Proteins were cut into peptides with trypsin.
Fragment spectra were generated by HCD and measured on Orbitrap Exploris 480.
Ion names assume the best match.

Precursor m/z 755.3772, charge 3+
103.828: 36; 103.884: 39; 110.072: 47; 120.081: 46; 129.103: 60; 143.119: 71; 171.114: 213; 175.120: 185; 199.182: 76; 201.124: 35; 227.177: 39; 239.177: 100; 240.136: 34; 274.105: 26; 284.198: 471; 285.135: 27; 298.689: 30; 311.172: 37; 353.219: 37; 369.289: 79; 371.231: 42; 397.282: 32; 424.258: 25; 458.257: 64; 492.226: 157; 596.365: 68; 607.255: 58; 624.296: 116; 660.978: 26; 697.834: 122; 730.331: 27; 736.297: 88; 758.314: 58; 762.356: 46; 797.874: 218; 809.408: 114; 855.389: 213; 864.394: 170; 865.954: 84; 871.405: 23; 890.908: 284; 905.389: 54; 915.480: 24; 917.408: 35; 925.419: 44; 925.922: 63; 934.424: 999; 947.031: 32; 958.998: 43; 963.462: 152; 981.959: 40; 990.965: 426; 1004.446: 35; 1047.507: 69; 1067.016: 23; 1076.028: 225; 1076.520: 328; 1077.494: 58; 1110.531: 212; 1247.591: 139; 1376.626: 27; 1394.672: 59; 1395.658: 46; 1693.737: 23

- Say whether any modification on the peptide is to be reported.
  No.

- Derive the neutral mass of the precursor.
  That works out to 2263.110 Da: (m/z − 1.00728) × 3.

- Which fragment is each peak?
  175.120 y1 +R
492.226 y4 +MAD
607.255 y5 +D
736.297 y6 +E
864.394 y7 +K
963.462 y8 +V
1110.531 y9 +F
1247.591 y10 +H
624.296 y10(2+)
1394.672 y11 +F
697.834 y11(2+)
762.356 y12(2+) +E
797.874 y13(2+) +A
855.389 y14(2+) +D
890.908 y15(2+) +A
934.424 y16(2+) +S
990.965 y17(2+) +L
660.978 y17(3+)
1047.507 y18(2+) +L
1076.028 y19(2+) +G
171.114 b2 +IG
284.198 b3 +L
397.282 b4 +L
925.419 y16-H2O(2+)
981.959 y17-H2O(2+)
1067.016 y19-H2O(2+)
143.119 a2
369.289 a4
199.182 internal LL-CO
201.124 internal LS
227.177 internal LL
274.105 internal SAD
285.135 internal FH
371.231 internal GLLS
110.072 Imm-H
120.081 Imm-F
925.922 y16-H2O(2+) 13C
1076.520 y19(2+) 13C

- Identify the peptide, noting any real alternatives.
  IGLLSADAEFHFVKEDMADR (confidence 0.99)